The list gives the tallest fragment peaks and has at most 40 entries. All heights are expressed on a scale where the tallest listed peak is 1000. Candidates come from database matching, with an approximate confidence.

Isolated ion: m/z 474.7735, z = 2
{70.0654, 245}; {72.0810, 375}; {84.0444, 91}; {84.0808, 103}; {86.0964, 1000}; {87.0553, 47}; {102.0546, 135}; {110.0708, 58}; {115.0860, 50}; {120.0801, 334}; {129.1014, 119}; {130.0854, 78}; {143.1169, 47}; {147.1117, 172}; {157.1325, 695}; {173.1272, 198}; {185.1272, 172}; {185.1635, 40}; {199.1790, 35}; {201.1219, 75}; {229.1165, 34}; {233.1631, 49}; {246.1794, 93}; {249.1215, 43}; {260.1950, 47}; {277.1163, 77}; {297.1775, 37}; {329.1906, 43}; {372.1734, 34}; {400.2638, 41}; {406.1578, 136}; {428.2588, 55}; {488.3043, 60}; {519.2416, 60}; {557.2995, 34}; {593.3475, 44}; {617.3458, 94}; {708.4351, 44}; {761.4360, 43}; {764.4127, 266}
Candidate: ALFEEIVK (99%)
Mods: none
Bond coverage: 5 of 7
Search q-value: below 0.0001
From protein: Adenosine kinase (ADK, A0A671YSK4)
Position in protein: 60-67
Species: Sparus aurata
Precursor neutral mass: 947.532 Da
Residues whose order the peaks leave open: A1-L2, E5-I6
Interpreted peaks: [(72.08, "imm. V"), (84.04, "imm. E-H2O"), (84.08, "imm. K-NH3"), (86.10, "imm. L/I"), (102.05, "imm. E"), (120.08, "imm. F"), (129.10, "y(1)-H2O"), (130.09, "y(1)-NH3"), (147.11, "y(1)"), (157.13, "a(2)"), (185.13, "b(2)"), (246.18, "y(2)"), (249.12, "int(FE-CO)"), (277.12, "int(FE)"), (372.17, "int(EEI)"), (406.16, "int(FEE)"), (488.30, "y(4)"), (519.24, "int(LFEE)"), (617.35, "y(5)"), (764.41, "y(6)")]

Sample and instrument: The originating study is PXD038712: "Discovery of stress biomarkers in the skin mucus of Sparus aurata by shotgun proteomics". Species: Sparus aurata. enzyme=trypsin. Instrument = Q Exactive.